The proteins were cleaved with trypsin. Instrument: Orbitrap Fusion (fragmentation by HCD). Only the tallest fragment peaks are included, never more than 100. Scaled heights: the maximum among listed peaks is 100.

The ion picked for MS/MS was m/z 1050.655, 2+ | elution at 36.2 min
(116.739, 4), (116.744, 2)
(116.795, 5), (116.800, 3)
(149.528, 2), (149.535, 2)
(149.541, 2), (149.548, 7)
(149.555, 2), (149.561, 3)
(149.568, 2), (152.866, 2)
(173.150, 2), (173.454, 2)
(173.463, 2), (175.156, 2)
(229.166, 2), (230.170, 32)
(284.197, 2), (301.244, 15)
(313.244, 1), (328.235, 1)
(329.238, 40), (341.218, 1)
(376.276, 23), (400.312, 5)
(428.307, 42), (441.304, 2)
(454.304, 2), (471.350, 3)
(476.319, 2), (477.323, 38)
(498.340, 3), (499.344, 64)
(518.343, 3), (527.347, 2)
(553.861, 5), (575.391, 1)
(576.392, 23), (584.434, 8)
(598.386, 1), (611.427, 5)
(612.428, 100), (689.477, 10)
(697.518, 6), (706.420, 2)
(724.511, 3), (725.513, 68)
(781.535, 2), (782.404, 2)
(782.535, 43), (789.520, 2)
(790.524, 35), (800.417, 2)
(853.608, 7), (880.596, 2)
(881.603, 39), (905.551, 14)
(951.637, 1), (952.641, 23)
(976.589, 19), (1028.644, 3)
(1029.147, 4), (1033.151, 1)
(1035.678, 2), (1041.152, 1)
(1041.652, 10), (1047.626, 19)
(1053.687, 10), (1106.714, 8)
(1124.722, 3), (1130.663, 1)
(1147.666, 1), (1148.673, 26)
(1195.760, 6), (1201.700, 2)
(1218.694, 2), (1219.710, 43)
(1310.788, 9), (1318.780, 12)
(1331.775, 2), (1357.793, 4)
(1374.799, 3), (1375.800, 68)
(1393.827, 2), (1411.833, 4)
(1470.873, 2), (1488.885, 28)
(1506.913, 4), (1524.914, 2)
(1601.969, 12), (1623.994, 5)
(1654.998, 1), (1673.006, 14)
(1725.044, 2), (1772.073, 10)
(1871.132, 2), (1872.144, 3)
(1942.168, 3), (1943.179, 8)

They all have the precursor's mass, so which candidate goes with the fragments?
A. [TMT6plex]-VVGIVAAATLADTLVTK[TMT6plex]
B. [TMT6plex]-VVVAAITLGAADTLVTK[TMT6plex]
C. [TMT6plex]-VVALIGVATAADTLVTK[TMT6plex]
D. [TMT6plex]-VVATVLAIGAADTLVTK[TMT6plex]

Answer: C

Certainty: 99%
Peak annotations: tag ion at 230.170, int VAL at 284.197, a1+ at 301.244, b1+ at 329.238, int IGVA at 341.218, y1+ at 376.276, a2+ at 400.312, b2+ at 428.307, a3+ at 471.350, y2+ at 477.323, b3+ at 499.344, y3+ at 576.392, a4+ at 584.434, b4+ at 612.428, y4+ at 689.477, a5+ at 697.518, b5+ at 725.513, b6+ at 782.535, y5+ at 790.524, a7+ at 853.608, b7+ at 881.603, y6+ at 905.551, b8+ at 952.641, y7+ at 976.589, b9-H2O+ at 1035.678, precursor-H2O++ at 1041.652, y8+ at 1047.626, b9+ at 1053.687, b10-H2O+ at 1106.714, b10+ at 1124.722, y9-H2O+ at 1130.663, y9+ at 1148.673, b11+ at 1195.760, y10-H2O+ at 1201.700, y10+ at 1219.710, b12+ at 1310.788, y11+ at 1318.780, y12-H2O+ at 1357.793, y12+ at 1375.800, b13-H2O+ at 1393.827, b13+ at 1411.833, y13-H2O+ at 1470.873, y13+ at 1488.885, b14-H2O+ at 1506.913, b14+ at 1524.914, y14+ at 1601.969, b15+ at 1623.994, y15-H2O+ at 1654.998, y15+ at 1673.006, b16+ at 1725.044, y16+ at 1772.073